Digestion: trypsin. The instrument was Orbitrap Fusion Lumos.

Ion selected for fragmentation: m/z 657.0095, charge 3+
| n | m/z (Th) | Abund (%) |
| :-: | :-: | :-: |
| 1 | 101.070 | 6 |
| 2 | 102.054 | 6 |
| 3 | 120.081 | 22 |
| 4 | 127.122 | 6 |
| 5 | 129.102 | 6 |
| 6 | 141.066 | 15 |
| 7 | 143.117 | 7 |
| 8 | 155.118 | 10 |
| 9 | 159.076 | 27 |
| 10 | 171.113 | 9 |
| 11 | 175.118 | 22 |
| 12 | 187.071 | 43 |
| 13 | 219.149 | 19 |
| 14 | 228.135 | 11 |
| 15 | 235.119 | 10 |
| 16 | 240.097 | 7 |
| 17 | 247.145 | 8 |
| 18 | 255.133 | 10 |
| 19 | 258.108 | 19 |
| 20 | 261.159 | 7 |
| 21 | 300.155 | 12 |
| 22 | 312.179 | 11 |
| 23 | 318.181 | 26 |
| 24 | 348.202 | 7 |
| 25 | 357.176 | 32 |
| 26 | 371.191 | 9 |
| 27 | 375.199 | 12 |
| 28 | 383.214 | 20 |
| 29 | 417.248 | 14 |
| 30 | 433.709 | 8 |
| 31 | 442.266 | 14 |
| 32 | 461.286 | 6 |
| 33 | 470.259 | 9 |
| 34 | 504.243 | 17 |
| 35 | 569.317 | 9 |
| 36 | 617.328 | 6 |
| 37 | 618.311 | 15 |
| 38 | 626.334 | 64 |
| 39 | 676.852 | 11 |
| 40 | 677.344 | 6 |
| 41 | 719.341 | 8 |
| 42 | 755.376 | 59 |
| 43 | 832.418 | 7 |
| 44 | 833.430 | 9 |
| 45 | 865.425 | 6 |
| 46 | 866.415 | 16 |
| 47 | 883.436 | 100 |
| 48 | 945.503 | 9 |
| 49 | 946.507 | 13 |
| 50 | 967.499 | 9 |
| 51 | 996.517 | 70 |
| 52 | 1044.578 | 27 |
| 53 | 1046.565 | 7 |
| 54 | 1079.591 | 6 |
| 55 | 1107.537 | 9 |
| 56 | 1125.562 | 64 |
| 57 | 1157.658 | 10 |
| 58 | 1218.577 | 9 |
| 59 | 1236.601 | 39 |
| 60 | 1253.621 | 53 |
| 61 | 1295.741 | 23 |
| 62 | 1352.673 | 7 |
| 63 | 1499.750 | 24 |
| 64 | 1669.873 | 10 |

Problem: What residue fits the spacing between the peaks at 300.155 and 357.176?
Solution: The observed gap, 57.021, agrees with the residue mass of glycine (G), 57.021.

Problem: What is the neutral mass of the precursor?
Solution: Neutral mass = 3 × (m/z − 1.00728) = 1968.007 Da.

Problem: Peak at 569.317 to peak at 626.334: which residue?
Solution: With a residue mass of 57.021, glycine (G) matches the gap of 57.017.

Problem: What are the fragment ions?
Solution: 175.118 y(1), 312.179 y(2), 383.214 y(3), 569.317 y(5), 626.334 y(6), 755.376 y(7), 883.436 y(8), 996.517 y(9), 1125.562 y(10), 1253.621 y(11), 1352.673 y(12), 676.852 y(12)++, 1499.750 y(13), 1669.873 y(15), 187.071 b(2), 300.155 b(3), 357.176 b(4), 470.259 b(5), 617.328 b(6), 865.425 y(8)-H2O, 866.415 y(8)-NH3, 433.709 y(8)-NH3++, 1236.601 y(11)-NH3, 618.311 y(11)-H2O++, 159.076 a(2), 442.266 a(5), 143.117 int. LG-CO, 171.113 int. LG, 219.149 int. FV-CO, 228.135 int. VQ, 240.097 int. QE-H2O, 247.145 int. FV, 258.108 int. QE, 261.159 int. IF, 318.181 int. GIF, 371.191 int. QEI, 375.199 int. FVQ, 417.248 int. GIFV, 504.243 int. FVQE, 101.070 imm Q, 102.054 imm E, 120.081 imm F

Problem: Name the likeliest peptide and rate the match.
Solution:
  GELGIFVQEIQEGSVAHR: 0.99